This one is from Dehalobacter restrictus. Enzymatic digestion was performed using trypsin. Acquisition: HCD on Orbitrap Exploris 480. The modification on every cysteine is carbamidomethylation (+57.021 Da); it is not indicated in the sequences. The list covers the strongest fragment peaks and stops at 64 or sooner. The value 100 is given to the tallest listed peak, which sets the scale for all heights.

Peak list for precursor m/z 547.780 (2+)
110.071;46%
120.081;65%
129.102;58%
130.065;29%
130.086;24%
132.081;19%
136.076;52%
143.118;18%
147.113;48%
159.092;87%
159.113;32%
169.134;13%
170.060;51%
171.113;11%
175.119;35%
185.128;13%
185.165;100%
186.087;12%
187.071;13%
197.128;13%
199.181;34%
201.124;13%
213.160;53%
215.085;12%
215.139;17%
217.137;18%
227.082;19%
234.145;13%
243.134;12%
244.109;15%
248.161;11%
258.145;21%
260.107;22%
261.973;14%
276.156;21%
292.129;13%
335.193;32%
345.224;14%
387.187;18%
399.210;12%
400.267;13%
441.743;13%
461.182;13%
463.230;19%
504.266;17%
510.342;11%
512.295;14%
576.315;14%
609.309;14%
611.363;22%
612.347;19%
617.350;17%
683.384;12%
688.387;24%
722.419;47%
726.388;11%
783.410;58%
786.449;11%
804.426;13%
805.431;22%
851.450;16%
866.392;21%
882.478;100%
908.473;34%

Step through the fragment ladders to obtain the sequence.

The precursor, m/z 547.780 with charge state 2+, has neutral mass 1093.545 Da.

y series | from C-terminus | start H2O + H+ (19.018):
y1 147.113: +128.095 = K
y2 276.156: +129.043 = E
y4 504.266: +228.110 = a gap that fits D + L/I, or E + V, or M + P (order open)
y5 617.350: +113.084 = L/I
y6 688.387: +71.037 = A
y7 851.450: +163.063 = Y
y8 908.473: +57.023 = G
From the end of the y ladder to the whole peptide (MH+): 186.08 = W

Result: WGYAL[228.110 Da]EK, incomplete where a mass is shown. Each L may be isoleucine.

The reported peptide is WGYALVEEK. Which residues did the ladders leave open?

228.110 Da is VE, whose residues add up to 228.111.
Whole peptide: calculated 1093.544 Da, measured 1093.545.

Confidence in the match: 99%
Ions assigned:
129.102,y1-H2O
130.086,y1-NH3
136.076,immonium Y
147.113,y1
159.092,immonium W
244.109,b2
258.145,y2-H2O
276.156,y2
292.129,int. GYA
387.187,y3-H2O
504.266,y4
617.350,y5
688.387,y6
851.450,y7
908.473,y8